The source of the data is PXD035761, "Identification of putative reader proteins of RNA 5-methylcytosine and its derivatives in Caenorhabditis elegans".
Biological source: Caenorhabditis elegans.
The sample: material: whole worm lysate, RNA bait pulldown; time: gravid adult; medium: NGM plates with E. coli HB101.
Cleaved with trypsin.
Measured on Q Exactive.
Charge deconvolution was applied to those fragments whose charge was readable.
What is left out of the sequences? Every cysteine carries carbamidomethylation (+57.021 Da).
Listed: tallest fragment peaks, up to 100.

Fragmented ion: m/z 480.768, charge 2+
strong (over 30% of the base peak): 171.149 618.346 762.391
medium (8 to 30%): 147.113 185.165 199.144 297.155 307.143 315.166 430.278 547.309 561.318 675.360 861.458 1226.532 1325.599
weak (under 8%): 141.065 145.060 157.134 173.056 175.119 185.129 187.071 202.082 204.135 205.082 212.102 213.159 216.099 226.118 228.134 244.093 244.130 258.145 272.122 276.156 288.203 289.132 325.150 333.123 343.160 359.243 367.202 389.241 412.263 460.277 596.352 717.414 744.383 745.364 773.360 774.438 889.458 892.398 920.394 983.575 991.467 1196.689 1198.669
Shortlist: {"VVSNMAALR": "high"}
Molecular formula: C40H73N13O12S; Calculated mass: 959.5222 Da; Protein match: U3 small nucleolar ribonucleoprotein protein MPP10 (CELE_Y75B8A.7, Q9XW58); Organism: Caenorhabditis elegans; Measured neutral mass: 959.521 Da; Order taken from the database: none
Peak assignments: 157.134 internal-AL-28, 171.149 a(2), 175.119 y(1), 185.129 internal-AL, 199.144 b(2), 202.082 internal-SN, 288.203 y(2), 333.123 internal-SNM, 359.243 y(3), 412.263 y(4)-18, 430.278 y(4), 561.318 y(5), 675.360 y(6), 744.383 y(7)-18, 745.364 y(7)-17, 762.391 y(7), 861.458 y(8)